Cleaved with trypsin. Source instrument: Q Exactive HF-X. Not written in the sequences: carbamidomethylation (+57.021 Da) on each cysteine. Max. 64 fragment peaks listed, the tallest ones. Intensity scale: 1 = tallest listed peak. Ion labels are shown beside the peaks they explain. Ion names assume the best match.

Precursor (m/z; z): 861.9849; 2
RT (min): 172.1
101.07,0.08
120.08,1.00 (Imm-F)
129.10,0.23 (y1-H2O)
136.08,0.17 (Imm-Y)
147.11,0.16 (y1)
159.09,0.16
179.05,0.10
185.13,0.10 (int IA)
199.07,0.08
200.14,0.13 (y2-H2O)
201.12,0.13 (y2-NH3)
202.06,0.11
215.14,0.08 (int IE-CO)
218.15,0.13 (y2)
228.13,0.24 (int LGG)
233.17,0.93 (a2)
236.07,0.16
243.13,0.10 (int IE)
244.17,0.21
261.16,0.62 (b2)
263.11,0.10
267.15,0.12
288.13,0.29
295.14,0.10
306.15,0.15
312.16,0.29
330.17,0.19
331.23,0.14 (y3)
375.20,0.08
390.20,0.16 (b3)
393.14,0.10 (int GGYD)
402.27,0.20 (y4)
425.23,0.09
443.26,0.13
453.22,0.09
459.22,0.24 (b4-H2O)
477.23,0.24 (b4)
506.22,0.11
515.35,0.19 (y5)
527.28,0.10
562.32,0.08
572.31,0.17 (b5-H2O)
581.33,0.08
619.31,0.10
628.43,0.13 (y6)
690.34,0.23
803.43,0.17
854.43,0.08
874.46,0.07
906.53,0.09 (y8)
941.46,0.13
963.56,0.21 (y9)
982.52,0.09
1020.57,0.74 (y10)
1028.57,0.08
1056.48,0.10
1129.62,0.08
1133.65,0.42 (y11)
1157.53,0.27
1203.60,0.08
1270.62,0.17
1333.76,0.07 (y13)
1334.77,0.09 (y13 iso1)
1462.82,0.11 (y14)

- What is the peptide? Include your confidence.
  FIESLLGGYDIIALAK 0.99

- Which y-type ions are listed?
  y1, y2, y3, y4, y5, y6, y8, y9, y10, y11, y13 and y14.

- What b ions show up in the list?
  b2, b3 and b4.

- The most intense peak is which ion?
  That peak, m/z 120.08, is Imm-F: the immonium ion of phenylalanine.

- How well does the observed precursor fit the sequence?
  m/z calculated: 861.9875. Resulting error: -3.0 ppm.